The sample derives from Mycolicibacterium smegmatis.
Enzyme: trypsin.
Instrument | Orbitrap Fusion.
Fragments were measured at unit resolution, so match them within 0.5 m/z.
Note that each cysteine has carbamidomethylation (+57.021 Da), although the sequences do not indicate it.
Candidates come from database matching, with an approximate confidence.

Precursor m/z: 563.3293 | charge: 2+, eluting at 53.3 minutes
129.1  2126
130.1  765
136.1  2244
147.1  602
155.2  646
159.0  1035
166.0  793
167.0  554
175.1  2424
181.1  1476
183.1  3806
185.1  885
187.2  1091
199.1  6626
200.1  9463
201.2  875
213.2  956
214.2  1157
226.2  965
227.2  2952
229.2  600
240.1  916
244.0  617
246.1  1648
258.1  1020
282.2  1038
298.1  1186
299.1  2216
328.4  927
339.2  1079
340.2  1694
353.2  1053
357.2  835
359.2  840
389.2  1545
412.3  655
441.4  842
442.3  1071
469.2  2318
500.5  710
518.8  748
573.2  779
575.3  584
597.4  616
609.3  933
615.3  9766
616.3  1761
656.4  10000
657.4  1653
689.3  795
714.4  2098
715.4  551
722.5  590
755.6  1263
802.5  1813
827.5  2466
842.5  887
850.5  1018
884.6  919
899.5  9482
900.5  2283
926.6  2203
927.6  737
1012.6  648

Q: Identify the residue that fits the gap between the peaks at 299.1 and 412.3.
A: The gap comes to 113.2. The residue that fits is leucine or isoleucine (L/I), residue mass 113.1.

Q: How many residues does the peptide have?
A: 10 residues.

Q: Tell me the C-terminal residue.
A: Residue: lysine (K).

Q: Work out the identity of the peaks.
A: y1 +K = 147.1 | y3 +LE = 389.2 | y5 +PE = 615.3 | y6 +V = 714.4 | y7 +L = 827.5 | y8 +V = 926.6 | b2 +AQ = 200.1 | b3 +V = 299.1 | b4 +L = 412.3 | b8 = 850.5 | y1-H2O = 129.1 | y5-H2O = 597.4 | y9-H2O^2 = 518.8 | b2-NH3 = 183.1 | b3-NH3 = 282.2 | y5+i = 616.3 | y6+i = 715.4 | y8+i = 927.6

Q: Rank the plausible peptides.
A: AQVLVPELEK
Est. probability: 99%
Close rivals: none close